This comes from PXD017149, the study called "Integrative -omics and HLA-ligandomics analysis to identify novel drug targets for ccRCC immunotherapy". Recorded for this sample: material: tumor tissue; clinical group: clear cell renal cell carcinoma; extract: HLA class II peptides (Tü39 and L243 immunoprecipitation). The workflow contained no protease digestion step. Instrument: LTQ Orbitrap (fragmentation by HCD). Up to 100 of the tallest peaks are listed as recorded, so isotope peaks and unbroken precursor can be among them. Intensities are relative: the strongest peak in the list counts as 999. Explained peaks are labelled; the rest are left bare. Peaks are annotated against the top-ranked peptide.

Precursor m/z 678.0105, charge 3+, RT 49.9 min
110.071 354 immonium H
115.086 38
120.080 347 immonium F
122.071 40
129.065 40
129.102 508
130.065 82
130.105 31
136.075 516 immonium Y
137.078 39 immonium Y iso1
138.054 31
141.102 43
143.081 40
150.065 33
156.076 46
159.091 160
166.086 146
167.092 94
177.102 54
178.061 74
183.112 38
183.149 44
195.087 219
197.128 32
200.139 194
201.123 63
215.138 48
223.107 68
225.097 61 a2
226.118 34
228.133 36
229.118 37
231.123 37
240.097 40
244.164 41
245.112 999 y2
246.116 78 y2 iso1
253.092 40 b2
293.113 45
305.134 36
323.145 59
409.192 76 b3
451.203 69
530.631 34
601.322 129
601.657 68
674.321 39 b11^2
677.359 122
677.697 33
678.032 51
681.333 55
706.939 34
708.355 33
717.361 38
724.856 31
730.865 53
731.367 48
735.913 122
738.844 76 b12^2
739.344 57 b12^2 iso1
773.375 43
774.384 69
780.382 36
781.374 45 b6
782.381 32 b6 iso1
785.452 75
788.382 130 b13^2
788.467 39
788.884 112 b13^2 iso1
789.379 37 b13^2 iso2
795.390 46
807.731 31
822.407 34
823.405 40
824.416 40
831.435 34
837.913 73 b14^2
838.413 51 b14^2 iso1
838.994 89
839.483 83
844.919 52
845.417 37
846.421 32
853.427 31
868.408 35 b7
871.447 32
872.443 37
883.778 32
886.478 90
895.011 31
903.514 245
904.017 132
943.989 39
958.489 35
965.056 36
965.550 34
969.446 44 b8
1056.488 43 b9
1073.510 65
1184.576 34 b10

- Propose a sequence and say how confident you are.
  DHRPQFSTSKYEVVIPE [confident]

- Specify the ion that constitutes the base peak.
  Ion y2 is the peak at m/z 245.112: the last 2 residues (PE), charge 1+.

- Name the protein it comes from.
  Protocadherin Fat 1 (FAT1, Q14517), residues 1451 to 1467.

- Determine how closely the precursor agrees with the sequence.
  Taking 678.0093 as the calculated m/z, the error equals +1.7 ppm.